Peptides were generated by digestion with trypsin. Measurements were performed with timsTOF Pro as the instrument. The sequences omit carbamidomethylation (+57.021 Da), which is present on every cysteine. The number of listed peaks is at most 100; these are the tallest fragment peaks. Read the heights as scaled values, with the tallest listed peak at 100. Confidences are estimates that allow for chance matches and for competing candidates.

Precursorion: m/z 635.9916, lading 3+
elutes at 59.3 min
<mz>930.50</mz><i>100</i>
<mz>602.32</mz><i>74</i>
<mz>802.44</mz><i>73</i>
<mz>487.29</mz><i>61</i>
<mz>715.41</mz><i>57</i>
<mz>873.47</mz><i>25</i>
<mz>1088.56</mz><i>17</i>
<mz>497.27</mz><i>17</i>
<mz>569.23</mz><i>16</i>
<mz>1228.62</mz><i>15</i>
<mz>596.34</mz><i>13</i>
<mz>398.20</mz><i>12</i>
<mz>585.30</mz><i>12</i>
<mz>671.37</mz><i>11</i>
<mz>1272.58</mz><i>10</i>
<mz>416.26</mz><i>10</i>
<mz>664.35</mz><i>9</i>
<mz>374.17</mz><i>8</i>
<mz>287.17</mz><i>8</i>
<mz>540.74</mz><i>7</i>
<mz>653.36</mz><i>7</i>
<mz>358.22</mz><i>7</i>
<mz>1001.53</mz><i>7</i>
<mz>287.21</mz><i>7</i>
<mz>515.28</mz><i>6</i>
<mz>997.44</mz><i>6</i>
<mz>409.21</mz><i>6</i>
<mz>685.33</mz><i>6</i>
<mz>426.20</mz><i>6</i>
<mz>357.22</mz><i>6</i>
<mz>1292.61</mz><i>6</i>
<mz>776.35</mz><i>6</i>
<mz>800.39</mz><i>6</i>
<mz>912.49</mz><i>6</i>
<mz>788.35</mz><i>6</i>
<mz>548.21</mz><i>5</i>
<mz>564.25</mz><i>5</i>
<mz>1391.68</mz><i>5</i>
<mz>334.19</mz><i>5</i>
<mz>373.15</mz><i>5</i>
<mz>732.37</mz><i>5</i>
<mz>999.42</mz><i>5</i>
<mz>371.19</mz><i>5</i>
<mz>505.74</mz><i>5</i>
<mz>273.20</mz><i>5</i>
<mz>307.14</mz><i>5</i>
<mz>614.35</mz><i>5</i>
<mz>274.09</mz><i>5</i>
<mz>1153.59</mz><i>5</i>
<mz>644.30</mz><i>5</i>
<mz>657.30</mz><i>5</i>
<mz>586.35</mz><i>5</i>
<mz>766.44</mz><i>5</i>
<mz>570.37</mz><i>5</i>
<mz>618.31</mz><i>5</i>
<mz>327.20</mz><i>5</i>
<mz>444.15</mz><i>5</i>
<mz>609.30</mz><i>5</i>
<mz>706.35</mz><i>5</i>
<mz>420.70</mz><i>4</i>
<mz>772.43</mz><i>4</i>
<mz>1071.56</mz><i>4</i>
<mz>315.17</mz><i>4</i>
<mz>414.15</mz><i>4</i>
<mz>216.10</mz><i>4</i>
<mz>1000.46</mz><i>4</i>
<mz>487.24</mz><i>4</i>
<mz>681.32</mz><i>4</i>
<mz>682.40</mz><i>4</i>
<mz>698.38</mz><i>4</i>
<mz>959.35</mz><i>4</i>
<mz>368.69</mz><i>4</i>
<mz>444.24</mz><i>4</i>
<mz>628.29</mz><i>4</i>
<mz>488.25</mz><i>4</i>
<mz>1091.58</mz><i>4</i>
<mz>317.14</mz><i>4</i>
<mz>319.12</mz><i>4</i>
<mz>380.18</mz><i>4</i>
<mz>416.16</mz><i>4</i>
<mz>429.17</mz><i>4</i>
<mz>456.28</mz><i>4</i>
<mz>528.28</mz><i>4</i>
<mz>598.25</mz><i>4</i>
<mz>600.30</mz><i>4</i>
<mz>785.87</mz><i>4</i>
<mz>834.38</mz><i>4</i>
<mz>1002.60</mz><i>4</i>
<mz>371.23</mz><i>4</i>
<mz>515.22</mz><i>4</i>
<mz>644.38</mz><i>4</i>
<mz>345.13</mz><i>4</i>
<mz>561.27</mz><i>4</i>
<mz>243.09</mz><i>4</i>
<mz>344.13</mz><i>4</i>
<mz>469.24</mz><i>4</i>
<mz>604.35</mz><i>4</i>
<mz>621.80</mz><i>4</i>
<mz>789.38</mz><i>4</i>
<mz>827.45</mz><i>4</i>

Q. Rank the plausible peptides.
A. SAGVTVVGM[Oxidation]SAGASIDALQR [high, 99%]

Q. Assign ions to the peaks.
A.
- 930.50: y9
- 602.32: y5
- 802.44: y7
- 487.29: y4
- 715.41: y6
- 873.47: y8
- 1088.56: y11
- 497.27: b6-H2O
- 1228.62: y13-CH4SO
- 596.34: b7-H2O
- 398.20: b5-H2O
- 585.30: y5-NH3
- 671.37: b8
- 416.26: y3
- 287.17: a4
- 653.36: b8-H2O
- 358.22: y6 2+
- 1001.53: y10
- 515.28: b6
- 1292.61: y13
- 800.39: b9-H2O
- 912.49: y9-H2O
- 1391.68: y14
- 614.35: b7
- 586.35: a7
- 618.31: y12 2+
- 609.30: y12-H2O 2+
- 1071.56: y11-NH3
- 315.17: b4
- 216.10: b3
- 698.38: y6-NH3

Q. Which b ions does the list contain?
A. b3, b4, b6, b7 and b8.